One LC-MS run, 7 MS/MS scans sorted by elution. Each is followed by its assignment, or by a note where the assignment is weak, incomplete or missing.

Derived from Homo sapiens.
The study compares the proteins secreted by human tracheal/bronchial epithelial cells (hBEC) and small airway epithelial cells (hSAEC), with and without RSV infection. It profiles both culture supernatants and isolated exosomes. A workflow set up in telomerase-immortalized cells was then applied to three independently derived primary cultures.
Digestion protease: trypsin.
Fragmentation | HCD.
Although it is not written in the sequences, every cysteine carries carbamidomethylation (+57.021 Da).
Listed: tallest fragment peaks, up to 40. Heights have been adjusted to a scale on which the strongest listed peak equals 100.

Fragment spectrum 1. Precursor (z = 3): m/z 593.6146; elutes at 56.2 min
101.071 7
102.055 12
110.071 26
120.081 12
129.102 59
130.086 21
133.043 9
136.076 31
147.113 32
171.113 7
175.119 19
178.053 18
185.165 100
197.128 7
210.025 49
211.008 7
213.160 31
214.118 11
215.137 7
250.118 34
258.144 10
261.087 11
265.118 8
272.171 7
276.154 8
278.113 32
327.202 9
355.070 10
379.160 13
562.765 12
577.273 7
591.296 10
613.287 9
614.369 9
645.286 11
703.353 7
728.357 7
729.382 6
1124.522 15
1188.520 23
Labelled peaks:
- immonium E, 102.055
- immonium H, 110.071
- y1-H2O, 129.102
- y1-NH3, 130.086
- immonium Y, 136.076
- y1, 147.113
- a2, 185.165
- b2, 213.160
- int(VN), 214.118
- int(NY-CO), 250.118
- y2-H2O, 258.144
- int(YT), 265.118
- y2, 276.154
- int(NY), 278.113
- b3, 327.202
- int(NYT), 379.160
- y5, 591.296
- y11-CH4SO(2+), 613.287
- y11(2+), 645.286
- y6, 728.357
- y10-CH4SO, 1124.522
- b10, 1188.520
Best candidate: IVNYTPDM[Oxidation]THSEVEK
Confidence: 99%
Other candidates: nothing close
Formula: C76H119N19O28S
Intensity explained: 71%

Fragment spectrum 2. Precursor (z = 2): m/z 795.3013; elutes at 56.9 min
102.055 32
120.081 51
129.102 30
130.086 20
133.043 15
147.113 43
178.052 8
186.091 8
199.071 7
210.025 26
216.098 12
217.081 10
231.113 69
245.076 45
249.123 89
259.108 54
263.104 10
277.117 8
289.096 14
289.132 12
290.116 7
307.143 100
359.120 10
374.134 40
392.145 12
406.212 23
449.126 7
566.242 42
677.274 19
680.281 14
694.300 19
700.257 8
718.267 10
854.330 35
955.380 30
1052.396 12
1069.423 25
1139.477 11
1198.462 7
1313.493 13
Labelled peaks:
- a1, 102.055
- immonium F, 120.081
- y1-H2O, 129.102
- y1-NH3, 130.086
- immonium C(cam), 133.043
- y1, 147.113
- int(NT), 216.098
- int(DE-CO), 217.081
- int(DE), 245.076
- a2, 249.123
- b2-H2O, 259.108
- int(FD), 263.104
- b2, 277.117
- int(CQ), 289.096
- y2-H2O, 289.132
- y2-NH3, 290.116
- y2, 307.143
- int(DEN), 359.120
- b3-H2O, 374.134
- b3, 392.145
- y3, 406.212
- int(CQC), 449.126
- y4, 566.242
- y5-NH3, 677.274
- y5, 694.300
- b6-H2O, 718.267
- y6, 854.330
- y7, 955.380
- y8-NH3, 1052.396
- y8, 1069.423
- y9, 1198.462
- y10, 1313.493
Best candidate: EFDENTCQCVCK
Confidence: 99%
Other candidates: nothing close
Formula: C62H96N18O25S3
Intensity explained: 85%

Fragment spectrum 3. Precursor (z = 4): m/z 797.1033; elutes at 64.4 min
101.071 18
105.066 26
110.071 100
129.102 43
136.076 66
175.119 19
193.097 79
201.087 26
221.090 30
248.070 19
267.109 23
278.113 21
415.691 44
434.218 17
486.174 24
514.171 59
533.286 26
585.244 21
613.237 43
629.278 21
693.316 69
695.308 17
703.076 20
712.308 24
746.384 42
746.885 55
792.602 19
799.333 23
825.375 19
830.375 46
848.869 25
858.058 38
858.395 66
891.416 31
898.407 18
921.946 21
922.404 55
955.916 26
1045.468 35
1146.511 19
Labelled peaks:
- immonium Q, 101.071
- immonium H, 110.071
- y1, 175.119
- b2, 248.070
- int(EH), 267.109
- y6(2+), 415.691
- y3, 434.218
- a4, 486.174
- b4, 514.171
- y4, 533.286
- a5, 585.244
- b5, 613.237
- y11-NH3(2+), 629.278
- y5, 693.316
- y12(2+), 695.308
- b6, 712.308
- precursor-NH3(4+), 792.602
- b13(2+), 799.333
- y6, 830.375
- b14(2+), 848.869
- y22(3+), 858.058
- y22(3+) M+1, 858.395
- b15(2+), 898.407
- b16(2+), 955.916
- y9, 1045.468
- y10, 1146.511
Best candidate: SCEHVVCPRPQSCVVDQTGSAHCVVCR at M+1
Confidence: 90%
Other candidates: nothing close
Formula: C126H206N44O43S5
Intensity explained: 62%

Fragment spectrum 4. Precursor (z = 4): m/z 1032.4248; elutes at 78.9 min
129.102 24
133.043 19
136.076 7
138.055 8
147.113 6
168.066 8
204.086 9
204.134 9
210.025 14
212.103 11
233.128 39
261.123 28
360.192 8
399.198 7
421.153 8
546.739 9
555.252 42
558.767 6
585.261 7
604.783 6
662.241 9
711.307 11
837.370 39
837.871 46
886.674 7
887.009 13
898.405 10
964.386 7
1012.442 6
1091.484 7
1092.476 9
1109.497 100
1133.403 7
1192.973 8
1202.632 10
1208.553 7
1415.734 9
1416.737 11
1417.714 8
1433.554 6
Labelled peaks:
- y1-H2O, 129.102
- immonium C(cam), 133.043
- immonium Y, 136.076
- y1, 147.113
- int(PN), 212.103
- int(PY-CO), 233.128
- int(PY), 261.123
- int(PYV), 360.192
- y3, 399.198
- int(CPY), 421.153
- y10-NH3(2+), 546.739
- y10(2+), 555.252
- y5, 585.261
- y11(2+), 604.783
- b6, 662.241
- y8, 898.405
- b17(2+), 964.386
- y9, 1012.442
- y10-H2O, 1091.484
- y10-NH3, 1092.476
- y10, 1109.497
- b10, 1133.403
- y11, 1208.553
Best candidate: IGDTCDNNQDIDEDGHQNNLDNCPYVPNANQADHDK at M+1
Confidence: 55%
Other candidates: IGDTCDNNQDIDEDGHQNN[Deamidated]LDNCPYVPNANQADHDK - 5%; IGDTCDNNQDIDEDGHQN[Deamidated]NLDNCPYVPNANQADHDK - 5%; IGDTCDNNQDIDEDGHQNNLDN[Deamidated]CPYVPNANQADHDK - 5%; something unlisted - 30%

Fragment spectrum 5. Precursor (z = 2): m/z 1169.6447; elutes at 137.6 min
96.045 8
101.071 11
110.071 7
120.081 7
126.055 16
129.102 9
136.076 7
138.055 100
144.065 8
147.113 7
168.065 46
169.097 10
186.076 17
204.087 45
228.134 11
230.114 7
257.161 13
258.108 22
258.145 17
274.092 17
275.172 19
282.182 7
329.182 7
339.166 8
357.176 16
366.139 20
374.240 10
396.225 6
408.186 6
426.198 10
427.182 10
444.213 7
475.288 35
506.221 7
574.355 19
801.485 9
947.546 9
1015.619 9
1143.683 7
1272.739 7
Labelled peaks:
- a1, 101.071
- y1-H2O, 129.102
- y1, 147.113
- a2, 230.114
- y2-H2O, 257.161
- b2, 258.108
- y2-NH3, 258.145
- y2, 275.172
- int(PAL), 282.182
- a3, 329.182
- b3-H2O, 339.166
- b3, 357.176
- y3, 374.240
- int(PALN), 396.225
- b4-H2O, 426.198
- b4-NH3, 427.182
- b4, 444.213
- y4, 475.288
- y5, 574.355
- y7, 801.485
- y17(2+), 947.546
- y9, 1015.619
- y10, 1143.683
Best candidate: QEVSPALNNLQQTLNIVTVQK at M+1
Confidence: 90%
Other candidates: nothing close
Formula: C101H173N29O34
Intensity explained: 44%

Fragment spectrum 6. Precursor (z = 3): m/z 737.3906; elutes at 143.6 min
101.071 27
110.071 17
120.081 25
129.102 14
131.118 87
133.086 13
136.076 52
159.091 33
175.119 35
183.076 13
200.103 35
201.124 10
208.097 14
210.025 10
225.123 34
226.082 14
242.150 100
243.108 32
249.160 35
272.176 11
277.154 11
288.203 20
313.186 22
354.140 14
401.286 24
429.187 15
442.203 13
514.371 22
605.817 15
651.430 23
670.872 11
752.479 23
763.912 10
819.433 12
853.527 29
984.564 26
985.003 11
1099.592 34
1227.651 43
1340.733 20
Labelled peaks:
- immonium Q, 101.071
- immonium H, 110.071
- immonium W, 159.091
- y1, 175.119
- int(QA), 200.103
- b2-NH3, 225.123
- b2, 242.150
- int(QN), 243.108
- y2, 288.203
- b3, 313.186
- y3, 401.286
- int(NQW), 429.187
- int(QAQN), 442.203
- y4, 514.371
- y10-NH3(2+), 605.817
- y5, 651.430
- y11(2+), 670.872
- y6, 752.479
- y12(2+), 763.912
- y13-NH3(2+), 819.433
- y7, 853.527
- y8, 984.564
- y9, 1099.592
- y10, 1227.651
- y11, 1340.733
Best candidate: LQAQNQWLQDMTTHLILR at M+1
Confidence: 85%
Other candidates: something unlisted - 15%
Formula: C97H157N29O28S
Intensity explained: 67%

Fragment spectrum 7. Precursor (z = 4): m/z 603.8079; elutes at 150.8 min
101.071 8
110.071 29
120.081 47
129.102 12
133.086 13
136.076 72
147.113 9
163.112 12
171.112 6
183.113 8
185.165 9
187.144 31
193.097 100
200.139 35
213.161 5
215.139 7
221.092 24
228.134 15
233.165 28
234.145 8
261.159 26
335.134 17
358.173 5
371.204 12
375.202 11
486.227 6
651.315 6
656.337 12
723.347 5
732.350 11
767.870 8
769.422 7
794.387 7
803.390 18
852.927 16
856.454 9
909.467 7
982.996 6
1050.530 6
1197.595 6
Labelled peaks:
- immonium H, 110.071
- immonium F, 120.081
- y1-H2O, 129.102
- immonium Y, 136.076
- y1, 147.113
- int(VA), 171.112
- int(LV-CO), 185.165
- a2, 193.097
- int(NL-CO), 200.139
- int(LV), 213.161
- b2, 221.092
- int(NL), 228.134
- int(LF-CO), 233.165
- y2, 234.145
- int(LF), 261.159
- b3, 335.134
- y3, 371.204
- int(NLF), 375.202
- y4, 486.227
- y6, 656.337
- y13-H2O(2+), 723.347
- y13(2+), 732.350
- y14(2+), 767.870
- y7, 769.422
- y15-H2O(2+), 794.387
- y15(2+), 803.390
- y16(2+), 852.927
- y8, 856.454
- y17(2+), 909.467
- y18(2+), 982.996
- y10, 1050.530
- y11, 1197.595
Best candidate: GYNLFLVAAHEFGHSLGLDHSK
Confidence: 99%
Other candidates: nothing close
Formula: C111H162N30O31
Intensity explained: 87%